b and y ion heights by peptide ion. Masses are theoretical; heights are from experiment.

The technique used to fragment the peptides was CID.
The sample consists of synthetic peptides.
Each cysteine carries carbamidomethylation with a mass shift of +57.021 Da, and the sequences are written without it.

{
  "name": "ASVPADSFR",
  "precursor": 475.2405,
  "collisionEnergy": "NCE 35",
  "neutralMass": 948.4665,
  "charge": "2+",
  "moz": [258.145, 346.672, 396.206, 409.219, 524.246, 595.283, 692.336, 791.405],
  "intensity": [7, 62, 22, 1, 1, 2, 100, 3],
  "ann": ["b3", "y6++", "y7++", "y3", "y4", "y5", "y6", "y7"]
}

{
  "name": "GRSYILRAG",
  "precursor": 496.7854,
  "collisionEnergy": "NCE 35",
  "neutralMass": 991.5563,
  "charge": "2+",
  "moz": [147.076, 214.130, 232.616, 289.158, 301.162, 303.178, 345.700, 390.224, 416.262, 423.751, 459.269, 464.225, 468.275, 529.346, 577.309, 690.393, 692.409, 779.441],
  "intensity": [2, 11, 2, 2, 5, 12, 4, 2, 39, 100, 30, 24, 35, 38, 42, 37, 38, 75],
  "ann": ["y2", "b2", "b4++", "b5++", "b3", "y3", "b6++", "y7++", "y4", "b7++", "b8++", "b4", "y8++", "y5", "b5", "b6", "y6", "y7"]
}

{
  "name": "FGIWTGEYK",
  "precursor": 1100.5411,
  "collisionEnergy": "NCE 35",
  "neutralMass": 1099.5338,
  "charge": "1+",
  "moz": [310.176, 439.219, 496.240, 504.261, 597.288, 605.308, 662.330, 783.367, 791.372, 896.451, 953.473, 954.436],
  "intensity": [2, 6, 43, 12, 67, 22, 7, 100, 57, 24, 14, 61],
  "ann": ["y2", "y3", "y4", "b4", "y5", "b5", "b6", "y6", "b7", "y7", "y8", "b8"]
}

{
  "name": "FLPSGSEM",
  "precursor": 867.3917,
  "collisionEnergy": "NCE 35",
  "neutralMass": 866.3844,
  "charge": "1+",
  "moz": [502.266, 589.298, 607.239, 718.341],
  "intensity": [2, 12, 100, 10],
  "ann": ["b5", "b6", "y6", "b7"]
}

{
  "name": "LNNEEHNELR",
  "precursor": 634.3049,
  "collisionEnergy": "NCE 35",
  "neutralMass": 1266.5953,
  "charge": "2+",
  "moz": [228.134, 288.203, 334.677, 342.177, 399.199, 417.246, 426.186, 471.220, 520.741, 531.289, 577.763, 600.262, 668.347, 737.321, 797.390, 851.364, 926.433, 980.407, 1040.476, 1093.491],
  "intensity": [14, 86, 5, 7, 7, 19, 2, 14, 95, 63, 63, 9, 100, 28, 81, 14, 37, 88, 42, 23],
  "ann": ["b2", "y2", "y5++", "b3", "y6++", "y3", "b7++", "b4", "y8++", "y4", "y9++", "b5", "y5", "b6", "y6", "b7", "y7", "b8", "y8", "b9"]
}

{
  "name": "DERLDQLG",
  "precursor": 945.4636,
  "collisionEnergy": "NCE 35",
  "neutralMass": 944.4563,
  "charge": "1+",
  "moz": [401.178, 514.262, 629.289, 701.394, 757.348, 830.437, 870.432],
  "intensity": [3, 18, 44, 13, 7, 100, 7],
  "ann": ["b3", "b4", "b5", "y6", "b6", "y7", "b7"]
}

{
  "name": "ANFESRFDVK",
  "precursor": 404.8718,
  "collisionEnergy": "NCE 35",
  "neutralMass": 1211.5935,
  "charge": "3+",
  "moz": [186.087, 246.181, 333.156, 376.208, 440.730, 462.198, 484.217, 508.277, 514.264, 533.751, 549.230, 571.285],
  "intensity": [11, 23, 2, 26, 13, 2, 21, 3, 100, 1, 1, 18],
  "ann": ["b2", "y2", "b3", "y6++", "y7++", "b4", "b8++", "y4", "y8++", "b9++", "b5", "y9++"]
}

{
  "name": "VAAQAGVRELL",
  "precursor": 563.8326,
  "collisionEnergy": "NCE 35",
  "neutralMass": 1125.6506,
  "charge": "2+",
  "moz": [171.113, 242.150, 245.186, 370.208, 374.229, 377.222, 441.246, 443.261, 478.780, 498.267, 514.298, 530.330, 597.336, 629.398, 686.420, 753.437, 757.457, 882.479, 885.515, 956.552, 995.563, 1027.589],
  "intensity": [3, 4, 4, 8, 2, 2, 56, 6, 30, 100, 5, 33, 14, 9, 52, 9, 31, 40, 10, 11, 8, 1],
  "ann": ["b2", "b3", "y2", "b4", "y3", "b8++", "b5", "y8++", "y9++", "b6", "y10++", "y4", "b7", "y5", "y6", "b8", "y7", "b9", "y8", "y9", "b10", "y10"]
}

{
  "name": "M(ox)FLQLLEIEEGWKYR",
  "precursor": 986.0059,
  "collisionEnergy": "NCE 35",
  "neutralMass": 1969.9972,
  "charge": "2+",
  "moz": [338.182, 408.195, 466.277, 484.235, 536.254, 540.777, 605.299, 649.338, 652.357, 661.841, 709.378, 718.383, 762.422, 782.412, 817.418, 838.421, 891.464, 912.488, 967.463, 1004.549, 1080.547, 1133.591, 1209.590, 1262.634, 1319.655, 1322.674, 1435.758, 1505.734, 1563.817, 1796.893, 1823.969],
  "intensity": [3, 5, 4, 1, 1, 2, 1, 5, 4, 1, 11, 1, 4, 4, 1, 17, 8, 8, 100, 3, 16, 5, 19, 3, 2, 18, 10, 1, 8, 2, 1],
  "ann": ["y2", "b3", "y3", "y7++", "b4", "y8++", "y9++", "b5", "y4", "y10++", "y5", "y11++", "b6", "y12++", "b13++", "y6", "b7", "y14++", "y7", "b8", "y8", "b9", "y9", "b10", "b11", "y10", "y11", "b12", "y12", "b14", "y14"]
}

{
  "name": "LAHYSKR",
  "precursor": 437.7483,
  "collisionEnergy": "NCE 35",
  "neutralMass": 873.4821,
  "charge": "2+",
  "moz": [175.119, 185.128, 322.187, 345.688, 381.206, 390.246, 485.251, 553.309, 572.283, 690.368, 700.378],
  "intensity": [6, 1, 13, 100, 18, 9, 3, 28, 2, 8, 4],
  "ann": ["y1", "b2", "b3", "y5++", "y6++", "y3", "b4", "y4", "b5", "y5", "b6"]
}

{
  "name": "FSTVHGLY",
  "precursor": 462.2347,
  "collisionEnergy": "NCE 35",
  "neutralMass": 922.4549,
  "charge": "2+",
  "moz": [182.081, 235.108, 295.165, 336.155, 345.184, 352.187, 371.698, 388.701, 435.224, 489.246, 572.283, 588.314, 629.304, 689.362, 742.388, 776.394],
  "intensity": [78, 15, 2, 14, 3, 2, 9, 1, 8, 8, 7, 6, 2, 41, 100, 13],
  "ann": ["y1", "b2", "y2", "b3", "y6++", "y3", "b7++", "y7++", "b4", "y4", "b5", "y5", "b6", "y6", "b7", "y7"]
}

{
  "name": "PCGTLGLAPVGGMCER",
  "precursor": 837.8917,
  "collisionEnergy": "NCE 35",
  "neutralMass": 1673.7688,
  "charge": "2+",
  "moz": [258.091, 315.112, 416.160, 464.192, 529.244, 545.263, 586.265, 595.233, 630.315, 652.254, 680.839, 699.349, 709.276, 770.387, 789.365, 808.344, 905.397, 966.508, 976.434, 1023.529, 1089.518, 1146.539, 1211.591, 1259.624, 1417.693, 1500.664],
  "intensity": [3, 3, 6, 3, 5, 2, 3, 1, 1, 5, 3, 10, 23, 26, 3, 5, 100, 12, 52, 3, 10, 35, 1, 10, 8, 2],
  "ann": ["b2", "b3", "b4", "y3", "b5", "y10++", "b6", "y4", "y12++", "y5", "y13++", "b7", "y6", "b8", "y15++", "y7", "y8", "b10", "y9", "b11", "y10", "y11", "b13", "y12", "y14", "b15"]
}